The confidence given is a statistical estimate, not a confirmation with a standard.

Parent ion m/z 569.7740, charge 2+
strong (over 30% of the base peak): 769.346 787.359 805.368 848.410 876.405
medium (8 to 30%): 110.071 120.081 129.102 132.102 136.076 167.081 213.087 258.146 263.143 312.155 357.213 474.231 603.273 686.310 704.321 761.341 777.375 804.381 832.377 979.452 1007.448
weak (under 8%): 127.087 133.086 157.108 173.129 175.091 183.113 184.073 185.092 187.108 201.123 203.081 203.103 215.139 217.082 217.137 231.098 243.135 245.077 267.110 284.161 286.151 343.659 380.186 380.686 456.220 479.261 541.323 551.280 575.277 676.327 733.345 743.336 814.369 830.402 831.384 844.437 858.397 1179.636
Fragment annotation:
y1	132.102
y2	263.143
b2	286.151
b6-18^2	343.659
b4-18	456.220
b4	474.231
a5	575.277
b5	603.273
a6	676.327
b6-18	686.310
b6	704.321
a7	777.375
b7-18	787.359
b7	805.368
a8	848.410
b8-18	858.397
b8	876.405
a9	979.452
b9	1007.448
Possible identities:
1) RETSETTAML (prob. 0.99)
Modified residues: none
Theoretical neutral mass: 1137.5336 Da
Precursor mass error: -0.1 ppm
Cleavages seen: 7 of 9
From protein: Solute carrier family 41 member 2 (SLC41A2, Q96JW4)
Order not fixed by the main ion series: R1-E2, T3-S4

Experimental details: This sample is of Homo sapiens origin. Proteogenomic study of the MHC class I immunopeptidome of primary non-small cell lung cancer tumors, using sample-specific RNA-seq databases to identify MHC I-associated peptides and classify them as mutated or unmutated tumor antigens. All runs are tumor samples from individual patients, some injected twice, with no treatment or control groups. Recorded for this sample: material: lung tumor tissue; clinical group: non-small cell lung carcinoma; extract: MHC class I immunoprecipitation (W6/32), eluted peptides. The peptides were not produced by a protease digestion step. Acquired on orbitrap.